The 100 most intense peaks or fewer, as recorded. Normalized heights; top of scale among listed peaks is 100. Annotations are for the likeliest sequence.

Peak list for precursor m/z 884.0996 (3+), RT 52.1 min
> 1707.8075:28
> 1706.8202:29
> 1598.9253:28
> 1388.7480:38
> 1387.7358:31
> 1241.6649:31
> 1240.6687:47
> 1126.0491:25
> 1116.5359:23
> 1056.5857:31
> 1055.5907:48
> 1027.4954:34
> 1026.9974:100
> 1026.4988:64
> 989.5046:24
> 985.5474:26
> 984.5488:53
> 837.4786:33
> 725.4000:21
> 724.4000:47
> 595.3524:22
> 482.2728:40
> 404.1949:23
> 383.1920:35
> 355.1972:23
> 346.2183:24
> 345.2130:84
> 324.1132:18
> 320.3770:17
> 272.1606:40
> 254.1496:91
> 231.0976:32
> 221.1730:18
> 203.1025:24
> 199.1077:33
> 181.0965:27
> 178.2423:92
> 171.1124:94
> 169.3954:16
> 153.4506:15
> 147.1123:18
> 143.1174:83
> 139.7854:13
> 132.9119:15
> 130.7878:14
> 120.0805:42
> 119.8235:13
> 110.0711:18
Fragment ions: no assignments
Candidate sequences: no peptide assigned
Observed mass: 2649.277 Da

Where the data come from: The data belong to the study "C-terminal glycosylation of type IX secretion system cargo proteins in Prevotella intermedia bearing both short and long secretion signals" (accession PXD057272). The sample analysed here came from Prevotella intermedia ATCC 25611 = DSM 20706. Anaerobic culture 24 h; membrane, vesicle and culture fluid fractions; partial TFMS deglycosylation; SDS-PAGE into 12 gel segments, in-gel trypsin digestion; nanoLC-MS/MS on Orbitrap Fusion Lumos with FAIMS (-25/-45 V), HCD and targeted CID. Sample details: strain: ATCC 25611; medium: brain-heart infusion and tryptic soy broth with hemin, vitamin K and cysteine; time: 24 h growth. For digestion, trypsin was used. Which instrument and fragmentation? Orbitrap Fusion Lumos and HCD.